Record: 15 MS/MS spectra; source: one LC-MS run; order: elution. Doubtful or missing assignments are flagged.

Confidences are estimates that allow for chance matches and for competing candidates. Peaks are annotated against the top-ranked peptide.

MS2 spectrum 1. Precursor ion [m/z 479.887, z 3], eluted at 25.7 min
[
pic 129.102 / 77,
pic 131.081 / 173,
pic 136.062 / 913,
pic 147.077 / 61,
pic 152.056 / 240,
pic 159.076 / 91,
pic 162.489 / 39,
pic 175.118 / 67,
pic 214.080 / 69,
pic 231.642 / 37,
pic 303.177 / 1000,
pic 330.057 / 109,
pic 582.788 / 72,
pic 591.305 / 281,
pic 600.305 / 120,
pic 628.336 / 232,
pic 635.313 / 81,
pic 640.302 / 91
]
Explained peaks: y_1 = 175.118; y_2 = 303.177; y_5 = 628.336; y_11^2+ = 640.302; b_2 = 159.076; y_11-H3PO4^2+ = 591.305; a_2 = 131.081
Peptide call: ASSSGPRS[+79.9663]PLDQR (50%); or ASSS[+79.9663]GPRSPLDQR (25%); or ASS[+79.9663]SGPRSPLDQR (15%)
Same sequence; the site is what is uncertain.

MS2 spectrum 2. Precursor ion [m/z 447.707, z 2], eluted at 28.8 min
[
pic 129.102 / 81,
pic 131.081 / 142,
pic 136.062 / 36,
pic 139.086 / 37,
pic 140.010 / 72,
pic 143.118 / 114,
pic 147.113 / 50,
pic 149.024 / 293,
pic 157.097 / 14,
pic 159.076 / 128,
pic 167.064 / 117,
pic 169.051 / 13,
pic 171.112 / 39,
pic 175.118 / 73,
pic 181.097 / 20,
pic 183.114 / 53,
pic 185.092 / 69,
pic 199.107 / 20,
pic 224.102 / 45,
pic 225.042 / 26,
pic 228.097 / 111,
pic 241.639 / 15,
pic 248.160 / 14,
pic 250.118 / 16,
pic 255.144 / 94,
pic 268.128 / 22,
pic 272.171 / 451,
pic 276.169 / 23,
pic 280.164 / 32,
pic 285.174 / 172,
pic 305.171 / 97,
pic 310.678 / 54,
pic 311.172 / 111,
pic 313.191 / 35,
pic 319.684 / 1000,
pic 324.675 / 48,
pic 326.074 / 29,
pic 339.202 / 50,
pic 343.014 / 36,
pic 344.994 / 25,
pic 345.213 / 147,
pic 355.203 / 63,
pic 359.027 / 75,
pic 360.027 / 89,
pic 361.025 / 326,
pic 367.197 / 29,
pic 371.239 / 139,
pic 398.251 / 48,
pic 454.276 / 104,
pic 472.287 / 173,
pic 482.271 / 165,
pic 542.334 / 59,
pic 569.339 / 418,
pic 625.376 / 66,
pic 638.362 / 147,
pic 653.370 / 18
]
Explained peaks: y_1 = 175.118; y_2 = 272.171; y_3 = 371.239; y_4 = 472.287; y_5 = 569.339; y_5^2+ = 285.174; b_2 = 159.076; b_3 = 326.074; y_2-NH3 = 255.144; y_4-H2O = 454.276; y_5-H2O^2+ = 276.169; y_6-H3PO4 = 638.362; y_6-H3PO4^2+ = 319.684; y_7-H3PO4^2+ = 355.203; b_3-H3PO4 = 228.097; a_2 = 131.081; PT-CO internal = 171.112; PT-H2O internal = 181.097; PT internal = 199.107
Peptide call: SAS[+79.9663]PTVPR (99%)

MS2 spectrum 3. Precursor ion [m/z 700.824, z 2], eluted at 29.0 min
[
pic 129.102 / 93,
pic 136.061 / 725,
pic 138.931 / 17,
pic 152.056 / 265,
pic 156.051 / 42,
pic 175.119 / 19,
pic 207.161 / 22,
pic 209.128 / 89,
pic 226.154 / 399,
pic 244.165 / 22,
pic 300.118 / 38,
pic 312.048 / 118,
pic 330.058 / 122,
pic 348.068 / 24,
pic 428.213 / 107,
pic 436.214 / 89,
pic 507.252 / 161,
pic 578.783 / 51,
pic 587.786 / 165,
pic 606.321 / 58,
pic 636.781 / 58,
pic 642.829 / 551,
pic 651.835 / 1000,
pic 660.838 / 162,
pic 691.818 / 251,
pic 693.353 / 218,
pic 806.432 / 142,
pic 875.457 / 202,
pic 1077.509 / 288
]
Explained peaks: y_1 = 175.119; y_4 = 436.214; y_5 = 507.252; y_6 = 606.321; y_7 = 693.353; y_8 = 806.432; y_12^2+ = 636.781; b_2 = 226.154; b_4 = 428.213; y_9-H3PO4 = 875.457; y_11-H3PO4 = 1077.509; y_12-H3PO4^2+ = 587.786; b_2-NH3 = 209.128; precursor-H3PO4^2+ = 651.835; precursor-H2O^2+ = 691.818; PSD internal = 300.118
Peptide call: KPSDS[+79.9663]LSVASSSR (99%)

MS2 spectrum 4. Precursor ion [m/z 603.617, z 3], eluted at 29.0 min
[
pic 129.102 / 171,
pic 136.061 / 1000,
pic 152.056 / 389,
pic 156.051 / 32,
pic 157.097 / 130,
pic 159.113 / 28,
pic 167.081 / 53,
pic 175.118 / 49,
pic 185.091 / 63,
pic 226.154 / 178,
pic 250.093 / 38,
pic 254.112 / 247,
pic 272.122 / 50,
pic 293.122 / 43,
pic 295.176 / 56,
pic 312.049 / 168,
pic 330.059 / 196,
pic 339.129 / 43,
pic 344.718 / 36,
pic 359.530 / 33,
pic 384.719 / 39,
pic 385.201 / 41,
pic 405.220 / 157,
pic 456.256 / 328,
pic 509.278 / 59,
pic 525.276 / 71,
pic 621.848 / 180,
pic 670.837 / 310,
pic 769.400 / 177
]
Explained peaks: y_1 = 175.118; y_4 = 456.256; b_2 = 185.091; b_3 = 272.122; y_5-H3PO4 = 525.276; y_12-H3PO4^2+ = 670.837; b_2-H2O = 167.081; b_3-H2O = 254.112; a_2 = 157.097
Peptide call: SPSVPKS[+79.9663]PTPKS[+79.9663]PPSR (45%); or SPSVPKS[+79.9663]PT[+79.9663]PKSPPSR (20%); or SPSVPKSPT[+79.9663]PKS[+79.9663]PPSR (20%)
Same sequence; the site is what is uncertain.

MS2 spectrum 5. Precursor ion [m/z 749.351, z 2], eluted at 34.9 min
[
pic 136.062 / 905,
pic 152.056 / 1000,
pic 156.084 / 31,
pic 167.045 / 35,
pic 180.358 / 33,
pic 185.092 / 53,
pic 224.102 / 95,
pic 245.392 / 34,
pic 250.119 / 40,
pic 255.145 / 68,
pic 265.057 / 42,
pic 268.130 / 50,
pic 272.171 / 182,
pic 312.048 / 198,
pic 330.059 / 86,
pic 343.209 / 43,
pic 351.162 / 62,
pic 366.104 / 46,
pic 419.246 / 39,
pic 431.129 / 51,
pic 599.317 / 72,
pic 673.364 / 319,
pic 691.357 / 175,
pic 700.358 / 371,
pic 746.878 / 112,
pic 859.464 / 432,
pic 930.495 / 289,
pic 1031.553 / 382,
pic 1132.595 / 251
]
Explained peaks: y_2 = 272.171; y_3 = 343.209; y_7 = 673.364; y_9 = 859.464; y_10 = 930.495; y_11 = 1031.553; y_12 = 1132.595; b_2 = 265.057; b_3 = 366.104; y_2-NH3 = 255.145; b_3-H3PO4 = 268.130; precursor-H3PO4^2+ = 700.358
Peptide call: S[+79.9663]PTTTASVSATAAPR (95%)

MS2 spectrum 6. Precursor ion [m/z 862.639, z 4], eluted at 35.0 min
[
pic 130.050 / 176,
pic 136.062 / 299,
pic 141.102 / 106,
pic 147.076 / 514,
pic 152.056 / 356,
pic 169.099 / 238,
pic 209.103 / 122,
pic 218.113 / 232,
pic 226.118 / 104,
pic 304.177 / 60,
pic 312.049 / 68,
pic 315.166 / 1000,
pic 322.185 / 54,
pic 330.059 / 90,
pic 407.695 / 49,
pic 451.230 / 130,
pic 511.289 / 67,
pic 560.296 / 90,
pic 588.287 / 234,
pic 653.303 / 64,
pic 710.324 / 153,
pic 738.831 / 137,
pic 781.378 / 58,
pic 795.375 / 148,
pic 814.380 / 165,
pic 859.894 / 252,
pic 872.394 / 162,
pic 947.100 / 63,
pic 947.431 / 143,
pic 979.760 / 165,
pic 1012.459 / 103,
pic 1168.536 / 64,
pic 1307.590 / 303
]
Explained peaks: y_1 = 147.076; y_2 = 218.113; y_3 = 315.166; y_5 = 511.289; b_2 = 209.103; b_3 = 322.185; b_4 = 451.230; b_4^2+ = 226.118; b_5 = 588.287; b_7 = 814.380; b_7^2+ = 407.695; b_11 = 1168.536; b_12^2+ = 653.303; b_13^2+ = 710.324; b_14^2+ = 738.831; b_15^2+ = 795.375; b_16^2+ = 859.894; b_27^3+ = 979.760; y_1-NH3 = 130.050; b_3-H2O = 304.177; b_25-H3PO4^2+ = 1307.590; a_5 = 560.296; PA-CO internal = 141.102; PA internal = 169.099
Peptide call: HALEHPEPGAEHNGLEGPNDSGRET[+79.9663]PQPVPAQ (70%); or HALEHPEPGAEHNGLEGPNDS[+79.9663]GRETPQPVPAQ (25%)
Same sequence; the site is what is uncertain.

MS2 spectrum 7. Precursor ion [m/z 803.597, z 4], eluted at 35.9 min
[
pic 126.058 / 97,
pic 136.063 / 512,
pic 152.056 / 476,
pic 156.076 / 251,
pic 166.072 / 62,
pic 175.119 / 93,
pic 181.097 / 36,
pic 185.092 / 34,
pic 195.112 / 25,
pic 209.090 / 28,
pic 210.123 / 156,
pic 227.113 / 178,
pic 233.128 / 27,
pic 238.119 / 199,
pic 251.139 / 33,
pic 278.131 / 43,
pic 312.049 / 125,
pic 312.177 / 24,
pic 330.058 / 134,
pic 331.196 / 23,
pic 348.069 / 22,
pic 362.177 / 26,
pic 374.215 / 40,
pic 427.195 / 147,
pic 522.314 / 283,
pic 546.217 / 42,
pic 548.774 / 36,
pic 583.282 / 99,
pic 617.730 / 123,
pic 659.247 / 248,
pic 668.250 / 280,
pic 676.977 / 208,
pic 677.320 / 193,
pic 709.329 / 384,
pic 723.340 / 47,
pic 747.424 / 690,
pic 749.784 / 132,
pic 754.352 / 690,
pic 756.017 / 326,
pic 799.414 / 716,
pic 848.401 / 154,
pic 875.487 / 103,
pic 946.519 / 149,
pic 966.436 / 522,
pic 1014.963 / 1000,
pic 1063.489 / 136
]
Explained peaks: y_1 = 175.119; y_2 = 312.177; y_4 = 522.314; y_6 = 747.424; y_6^2+ = 374.215; y_7 = 875.487; y_8 = 946.519; y_14^2+ = 848.401; y_14-H3PO4^2+ = 799.414; b_11-H2O^2+ = 617.730; b_12-H2O^2+ = 668.250; b_13-H2O^2+ = 749.784
Peptide call: EDSSGMHHENQTYPPYS[+79.9663]PQAQPQPIHR (75%); or EDSS[+79.9663]GMHHENQTYPPYSPQAQPQPIHR (5%); or EDS[+79.9663]SGMHHENQTYPPYSPQAQPQPIHR (5%); or other (15%)
Same sequence; the site is what is uncertain.

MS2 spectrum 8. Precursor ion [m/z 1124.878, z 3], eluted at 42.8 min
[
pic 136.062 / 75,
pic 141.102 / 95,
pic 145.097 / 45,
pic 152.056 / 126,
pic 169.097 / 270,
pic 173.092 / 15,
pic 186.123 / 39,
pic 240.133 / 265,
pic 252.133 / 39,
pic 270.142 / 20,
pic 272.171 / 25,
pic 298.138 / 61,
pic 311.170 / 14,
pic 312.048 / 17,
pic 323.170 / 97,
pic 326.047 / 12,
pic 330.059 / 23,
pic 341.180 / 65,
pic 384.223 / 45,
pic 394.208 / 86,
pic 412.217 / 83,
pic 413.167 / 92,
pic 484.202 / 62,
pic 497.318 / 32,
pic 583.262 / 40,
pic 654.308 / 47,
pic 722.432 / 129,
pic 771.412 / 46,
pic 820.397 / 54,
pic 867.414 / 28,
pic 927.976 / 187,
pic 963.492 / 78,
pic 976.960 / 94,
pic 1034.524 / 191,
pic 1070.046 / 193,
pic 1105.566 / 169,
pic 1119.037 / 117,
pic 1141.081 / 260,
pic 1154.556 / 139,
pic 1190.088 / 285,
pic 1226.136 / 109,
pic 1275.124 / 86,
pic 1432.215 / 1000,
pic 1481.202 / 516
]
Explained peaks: y_2 = 272.171; y_4 = 497.318; y_6 = 722.432; y_14^2+ = 820.397; y_17^2+ = 976.960; y_21^2+ = 1119.037; y_22^2+ = 1154.556; y_25^2+ = 1275.124; y_29^2+ = 1481.202; b_2 = 173.092; b_3 = 270.142; b_4 = 341.180; b_5 = 412.217; y_14-H3PO4^2+ = 771.412; y_17-H3PO4^2+ = 927.976; y_18-H3PO4^2+ = 963.492; y_20-H3PO4^2+ = 1034.524; y_21-H3PO4^2+ = 1070.046; y_22-H3PO4^2+ = 1105.566; y_23-H3PO4^2+ = 1141.081; y_25-H3PO4^2+ = 1226.136; y_29-H3PO4^2+ = 1432.215; b_3-H2O = 252.133; b_4-H2O = 323.170; b_5-H2O = 394.208; a_2 = 145.097; a_5 = 384.223; AP-CO internal = 141.102; AP internal = 169.097; APA internal = 240.133; PAE internal = 298.138; APAA internal = 311.170; PAED internal = 413.167; PAEDA internal = 484.202
Peptide call: TAPAAPAEDAVAAAAAAPSEPSEPSRPS[+79.9663]PQPKPR (70%); or TAPAAPAEDAVAAAAAAPSEPS[+79.9663]EPSRPSPQPKPR (10%); or TAPAAPAEDAVAAAAAAPSEPSEPS[+79.9663]RPSPQPKPR (5%)
Same sequence; the site is what is uncertain.

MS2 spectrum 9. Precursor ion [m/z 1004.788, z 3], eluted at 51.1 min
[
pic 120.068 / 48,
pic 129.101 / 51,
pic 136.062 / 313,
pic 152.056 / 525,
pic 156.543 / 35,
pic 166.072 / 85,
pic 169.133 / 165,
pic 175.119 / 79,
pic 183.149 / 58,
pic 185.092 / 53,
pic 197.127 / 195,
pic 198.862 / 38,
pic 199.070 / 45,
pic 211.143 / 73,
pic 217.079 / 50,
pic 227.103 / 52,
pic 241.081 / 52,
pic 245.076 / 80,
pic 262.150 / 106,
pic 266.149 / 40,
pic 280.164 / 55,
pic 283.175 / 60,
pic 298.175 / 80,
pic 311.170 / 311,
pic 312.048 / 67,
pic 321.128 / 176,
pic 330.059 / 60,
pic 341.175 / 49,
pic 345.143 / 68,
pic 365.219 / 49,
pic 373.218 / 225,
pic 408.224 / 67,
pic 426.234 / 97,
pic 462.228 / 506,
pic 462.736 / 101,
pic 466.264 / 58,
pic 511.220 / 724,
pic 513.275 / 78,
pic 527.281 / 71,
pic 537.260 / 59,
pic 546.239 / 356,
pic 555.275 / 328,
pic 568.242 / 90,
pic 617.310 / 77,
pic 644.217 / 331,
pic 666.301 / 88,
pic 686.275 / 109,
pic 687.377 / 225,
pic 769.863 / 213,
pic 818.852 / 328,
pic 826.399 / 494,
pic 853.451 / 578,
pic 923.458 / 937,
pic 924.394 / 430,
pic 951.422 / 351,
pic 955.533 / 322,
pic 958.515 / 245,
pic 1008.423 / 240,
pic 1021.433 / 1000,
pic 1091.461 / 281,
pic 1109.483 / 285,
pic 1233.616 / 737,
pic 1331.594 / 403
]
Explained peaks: y_1 = 175.119; y_3 = 373.218; y_9 = 1021.433; y_9^2+ = 511.220; y_10^2+ = 568.242; y_12 = 1331.594; y_12^2+ = 666.301; b_6 = 644.217; y_5-H3PO4 = 513.275; y_8-H3PO4 = 826.399; y_9-H3PO4 = 923.458; y_9-H3PO4^2+ = 462.228; y_12-H3PO4 = 1233.616; y_12-H3PO4^2+ = 617.310; b_4-H3PO4 = 321.128; b_6-H3PO4 = 546.239; b_10-H2O = 1008.423; b_11-H2O = 1109.483; PV-CO internal = 169.133; PL-CO internal = 183.149; PS internal = 185.092; PV internal = 197.127; PL internal = 211.143; EP internal = 227.103; PLS-H2O internal = 280.164; PLS internal = 298.175; PVN internal = 311.170; SQE internal = 345.143; PVNP internal = 408.224; PLSQ internal = 426.234; PLSQE internal = 555.275
Peptide call: HGGS[+79.9663]PQPLATTPLSQEPVNPPSEAS[+79.9663]PTR (90%)

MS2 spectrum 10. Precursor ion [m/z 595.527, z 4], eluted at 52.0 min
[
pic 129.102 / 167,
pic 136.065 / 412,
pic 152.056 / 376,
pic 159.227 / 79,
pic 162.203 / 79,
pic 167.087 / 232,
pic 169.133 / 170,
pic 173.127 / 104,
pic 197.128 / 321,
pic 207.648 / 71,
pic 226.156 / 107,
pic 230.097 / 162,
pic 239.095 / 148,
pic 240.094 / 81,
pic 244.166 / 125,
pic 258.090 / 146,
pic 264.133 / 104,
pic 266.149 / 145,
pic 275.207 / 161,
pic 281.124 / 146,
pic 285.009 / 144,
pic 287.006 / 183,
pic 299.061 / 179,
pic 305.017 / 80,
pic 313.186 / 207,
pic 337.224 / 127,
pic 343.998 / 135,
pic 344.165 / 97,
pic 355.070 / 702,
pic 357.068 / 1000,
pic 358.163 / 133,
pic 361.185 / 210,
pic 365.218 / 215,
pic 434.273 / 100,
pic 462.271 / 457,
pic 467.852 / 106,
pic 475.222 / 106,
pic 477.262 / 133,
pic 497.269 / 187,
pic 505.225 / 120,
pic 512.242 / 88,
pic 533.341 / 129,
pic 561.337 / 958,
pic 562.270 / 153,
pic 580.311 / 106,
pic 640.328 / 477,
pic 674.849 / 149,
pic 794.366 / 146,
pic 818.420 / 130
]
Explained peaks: y_2 = 244.166; y_9^2+ = 475.222; b_2 = 197.128; b_4 = 365.218; b_5 = 462.271; b_6 = 561.337; b_8 = 818.420; y_1-H2O = 129.102; y_2-H2O = 226.156; y_3-H3PO4 = 313.186; y_5-H3PO4 = 497.269; a_2 = 169.133; a_4 = 337.224; a_5 = 434.273; a_6 = 533.341; PPA internal = 266.149
Peptide call: VPPAPVPC[+57.0215]PPPS[+79.9663]PGPSAVPSS[+79.9663]PK (80%); or VPPAPVPC[+57.0215]PPPSPGPS[+79.9663]AVPSS[+79.9663]PK (5%); or other (15%)
Same sequence; the site is what is uncertain.

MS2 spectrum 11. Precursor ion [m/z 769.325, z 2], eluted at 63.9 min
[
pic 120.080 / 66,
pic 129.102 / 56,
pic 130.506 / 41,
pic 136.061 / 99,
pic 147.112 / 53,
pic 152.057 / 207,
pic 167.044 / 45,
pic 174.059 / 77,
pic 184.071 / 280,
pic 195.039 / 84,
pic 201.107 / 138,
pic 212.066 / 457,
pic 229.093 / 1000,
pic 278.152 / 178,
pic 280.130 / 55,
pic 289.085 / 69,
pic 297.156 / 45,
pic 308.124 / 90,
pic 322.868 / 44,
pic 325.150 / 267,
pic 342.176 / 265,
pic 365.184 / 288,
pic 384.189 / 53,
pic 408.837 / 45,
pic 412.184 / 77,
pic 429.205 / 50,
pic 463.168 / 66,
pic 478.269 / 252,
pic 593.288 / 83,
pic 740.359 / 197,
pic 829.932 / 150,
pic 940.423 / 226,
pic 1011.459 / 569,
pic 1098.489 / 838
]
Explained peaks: y_1 = 147.112; y_2 = 278.152; y_3 = 365.184; y_4 = 478.269; y_5 = 593.288; y_6 = 740.359; b_2 = 229.093; b_3 = 342.176; b_4 = 429.205; y_1-H2O = 129.102; y_8-H3PO4 = 940.423; y_9-H3PO4 = 1011.459; y_10-H3PO4 = 1098.489; b_2-NH3 = 212.066; b_3-NH3 = 325.150; b_4-NH3 = 412.184; imm F = 120.080
Peptide call: NNLSAS[+79.9663]MFDLSMK (99%)

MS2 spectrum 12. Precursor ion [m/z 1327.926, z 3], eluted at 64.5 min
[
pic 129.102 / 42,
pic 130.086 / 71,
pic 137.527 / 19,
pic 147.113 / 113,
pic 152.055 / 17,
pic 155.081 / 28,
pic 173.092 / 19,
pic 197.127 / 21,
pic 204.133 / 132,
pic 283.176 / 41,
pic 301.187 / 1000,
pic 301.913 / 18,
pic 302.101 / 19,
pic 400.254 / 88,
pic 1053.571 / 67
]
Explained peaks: y_1 = 147.113; y_2 = 204.133; y_3 = 301.187; y_4 = 400.254; y_10 = 1053.571; b_2 = 173.092; y_1-H2O = 129.102; y_1-NH3 = 130.086; y_3-H2O = 283.176; b_2-H2O = 155.081; VP internal = 197.127
Peptide call: TAGEDTGVIYPSVEDSQEVC[+57.0215]TTSFSTS[+79.9663]PPSQLMVPGK (30%); or TAGEDTGVIYPSVEDSQEVC[+57.0215]TTSFS[+79.9663]TSPPSQLMVPGK (5%); or other (65%)
Same sequence; the site is what is uncertain.

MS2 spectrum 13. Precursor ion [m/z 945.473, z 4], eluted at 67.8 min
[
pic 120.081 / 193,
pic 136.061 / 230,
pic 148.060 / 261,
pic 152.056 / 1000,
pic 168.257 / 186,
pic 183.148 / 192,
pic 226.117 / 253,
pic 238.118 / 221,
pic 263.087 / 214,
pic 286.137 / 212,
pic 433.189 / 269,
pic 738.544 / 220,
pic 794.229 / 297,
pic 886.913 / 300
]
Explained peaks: y_1 = 148.060; y_2 = 263.087; y_4 = 433.189; b_17^2+ = 886.913; LGD internal = 286.137
Peptide call: LSAAPC[+57.0215]IRPSSS[+79.9663]PPTVAPASASLPQPILSNQGILGDE (25%); or LSAAPC[+57.0215]IRPSSSPPTVAPASASLPQPILS[+79.9663]NQGILGDE (5%); or LSAAPC[+57.0215]IRPSSSPPTVAPASAS[+79.9663]LPQPILSNQGILGDE (5%); or LSAAPC[+57.0215]IRPSSSPPTVAPAS[+79.9663]ASLPQPILSNQGILGDE (5%); or other (60%)
Same sequence; the site is what is uncertain.

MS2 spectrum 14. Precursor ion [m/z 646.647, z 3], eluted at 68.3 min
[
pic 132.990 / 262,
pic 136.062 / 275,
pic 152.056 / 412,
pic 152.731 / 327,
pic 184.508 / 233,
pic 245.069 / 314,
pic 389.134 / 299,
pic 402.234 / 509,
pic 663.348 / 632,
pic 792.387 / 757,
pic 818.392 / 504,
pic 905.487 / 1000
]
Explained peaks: y_4 = 402.234; y_6 = 663.348; y_7 = 792.387; y_8 = 905.487
Peptide call: SS[+79.9663]PGPDTLVVLEFNPASK (40%); or S[+79.9663]SPGPDTLVVLEFNPASK (10%); or SSPGPDT[+79.9663]LVVLEFNPASK (10%); or other (40%)
Same sequence; the site is what is uncertain.

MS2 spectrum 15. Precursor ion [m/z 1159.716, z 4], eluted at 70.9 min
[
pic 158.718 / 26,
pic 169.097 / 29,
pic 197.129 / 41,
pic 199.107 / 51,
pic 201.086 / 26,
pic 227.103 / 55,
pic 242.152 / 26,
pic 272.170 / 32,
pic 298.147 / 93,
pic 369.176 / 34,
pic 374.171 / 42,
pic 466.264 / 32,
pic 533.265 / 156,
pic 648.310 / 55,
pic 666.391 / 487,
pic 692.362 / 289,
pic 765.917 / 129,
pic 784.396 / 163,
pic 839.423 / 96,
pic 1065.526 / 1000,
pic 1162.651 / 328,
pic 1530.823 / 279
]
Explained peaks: no assignments
Peptide call: none found

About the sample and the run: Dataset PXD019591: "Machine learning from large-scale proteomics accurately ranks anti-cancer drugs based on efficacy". The sample originates from Homo sapiens. Experimental condition: material: cancer cell line. Protease for the digest: trypsin. Acquisition instrument: Q Exactive Plus.